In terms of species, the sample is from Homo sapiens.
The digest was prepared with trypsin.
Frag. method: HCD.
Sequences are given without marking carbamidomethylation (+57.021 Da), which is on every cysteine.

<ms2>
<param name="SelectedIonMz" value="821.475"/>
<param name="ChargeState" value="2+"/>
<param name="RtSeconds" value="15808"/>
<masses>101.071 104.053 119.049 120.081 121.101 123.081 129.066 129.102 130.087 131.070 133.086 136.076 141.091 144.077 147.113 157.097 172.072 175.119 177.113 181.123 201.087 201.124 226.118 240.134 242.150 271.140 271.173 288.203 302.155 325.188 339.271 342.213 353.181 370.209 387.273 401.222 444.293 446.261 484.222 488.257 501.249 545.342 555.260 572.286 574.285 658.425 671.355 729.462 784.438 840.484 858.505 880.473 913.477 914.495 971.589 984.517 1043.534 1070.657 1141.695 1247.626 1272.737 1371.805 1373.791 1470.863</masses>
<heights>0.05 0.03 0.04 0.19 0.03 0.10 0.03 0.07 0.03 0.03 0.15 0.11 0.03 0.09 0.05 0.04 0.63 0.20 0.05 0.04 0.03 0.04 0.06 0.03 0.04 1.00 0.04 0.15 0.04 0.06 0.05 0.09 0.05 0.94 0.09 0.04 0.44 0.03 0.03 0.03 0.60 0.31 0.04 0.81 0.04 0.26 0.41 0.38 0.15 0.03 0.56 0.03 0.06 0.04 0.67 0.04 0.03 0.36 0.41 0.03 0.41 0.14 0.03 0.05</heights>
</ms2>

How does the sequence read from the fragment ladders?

With m/z 821.475 and charge 2+, the precursor has a neutral mass of 1640.935 Da.

y ladder, starting at 19.018 for water plus a proton, read from the C-terminus:
y1 175.119: +156.101 = R
y2 288.203: +113.084 = L/I
y3 387.273: +99.070 = V
y4 444.293: +57.020 = G
y5 545.342: +101.049 = T
y6 658.425: +113.083 = L/I
y7 729.462: +71.037 = A
y8 858.505: +129.043 = E
y9 971.589: +113.084 = L/I
y10 1070.657: +99.068 = V
y11 1141.695: +71.038 = A
y12 1272.737: +131.042 = M
y13 1371.805: +99.068 = V
y14 1470.863: +99.058 = V
The gap from the last y ion to the whole peptide (MH+) is 171.08, which corresponds to a gap that could be G + N

Stepping through the b ions from the N-terminus, beginning from a proton (1.007):
b 172.072: +171.065 = a gap that could be G + N
b 271.140: +99.068 = V
b 370.209: +99.069 = V
b 501.249: +131.040 = M
b 572.286: +71.037 = A
b 671.355: +99.069 = V
b 784.438: +113.083 = L/I
b 913.477: +129.039 = E
b 984.517: +71.040 = A

Reading, N- to C-terminus: (171.065 Da)VVMAVLEALTGVLR (unresolved stretches are given as masses). L = Leu or Ile.

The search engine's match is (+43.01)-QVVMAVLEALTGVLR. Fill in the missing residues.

171.065 Da is (+43.01)-Q, whose residues add up to 171.064.
Calculated mass 1640.928 Da; observed 1640.935 Da.

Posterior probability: 99%
Explained peaks:
m/z 101.07: imm Q
m/z 104.05: imm M
m/z 129.10: int. GV-CO
m/z 144.08: a1+
m/z 157.10: int. GV
m/z 172.07: b1+
m/z 175.12: y1+
m/z 201.09: int. EA
m/z 271.14: b2+
m/z 271.17: y2-NH3+
m/z 288.20: y2+
m/z 302.16: int. VMA
m/z 342.21: a3+
m/z 353.18: b3-NH3+
m/z 370.21: b3+
m/z 387.27: y3+
m/z 401.22: int. VVMA
m/z 444.29: y4+
m/z 484.22: b4-NH3+
m/z 501.25: b4+
m/z 545.34: y5+
m/z 555.26: b5-NH3+
m/z 572.29: b5+
m/z 658.43: y6+
m/z 671.36: b6+
m/z 729.46: y7+
m/z 784.44: b7+
m/z 858.51: y8+
m/z 913.48: b8+
m/z 971.59: y9+
m/z 984.52: b9+
m/z 1070.66: y10+
m/z 1141.70: y11+
m/z 1272.74: y12+
m/z 1371.81: y13+
m/z 1470.86: y14+